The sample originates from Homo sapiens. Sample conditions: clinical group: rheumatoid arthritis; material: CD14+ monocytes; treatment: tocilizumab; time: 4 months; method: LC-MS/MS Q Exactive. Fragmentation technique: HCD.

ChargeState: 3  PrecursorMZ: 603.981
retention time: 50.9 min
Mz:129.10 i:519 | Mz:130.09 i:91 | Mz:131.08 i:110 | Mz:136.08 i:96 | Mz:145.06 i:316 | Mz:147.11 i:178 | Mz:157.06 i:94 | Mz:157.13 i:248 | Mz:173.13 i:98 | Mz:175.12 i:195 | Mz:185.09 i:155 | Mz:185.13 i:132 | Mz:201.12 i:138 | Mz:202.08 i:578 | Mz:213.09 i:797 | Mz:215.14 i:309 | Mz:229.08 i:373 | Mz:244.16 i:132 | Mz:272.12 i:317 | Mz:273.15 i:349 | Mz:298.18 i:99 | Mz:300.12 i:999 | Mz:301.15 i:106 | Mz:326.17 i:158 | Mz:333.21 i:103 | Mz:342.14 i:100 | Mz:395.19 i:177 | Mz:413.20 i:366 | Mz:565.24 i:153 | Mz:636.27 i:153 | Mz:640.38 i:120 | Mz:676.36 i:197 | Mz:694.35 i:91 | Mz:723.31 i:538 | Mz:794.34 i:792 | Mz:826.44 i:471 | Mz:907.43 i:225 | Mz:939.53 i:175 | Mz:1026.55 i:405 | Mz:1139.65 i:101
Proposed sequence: SGGVSAPDISLGEGHLSVK
How sure: confident
Modifications: none
Source protein: Neuroblast differentiation-associated protein AHNAK (AHNAK, Q09666)
Neutral mass: 1808.921 Da
Residues whose order the peaks leave open: S1-G2, S5-A6, P7-D8, G12-E13, G14-L16, S17-V18
Annotation: 147.11 is y1, 333.21 is y3, 640.38 is y6, 826.44 is y8, 939.53 is y9, 1026.55 is y10, 1139.65 is y11, 676.36 is y13^2, 145.06 is b2, 202.08 is b3, 301.15 is b4, 129.10 is y1-H2O, 130.09 is y1-NH3, 215.14 is y4-NH3^2, 273.15 is a4, 326.17 is internal PDI, 413.20 is internal PDIS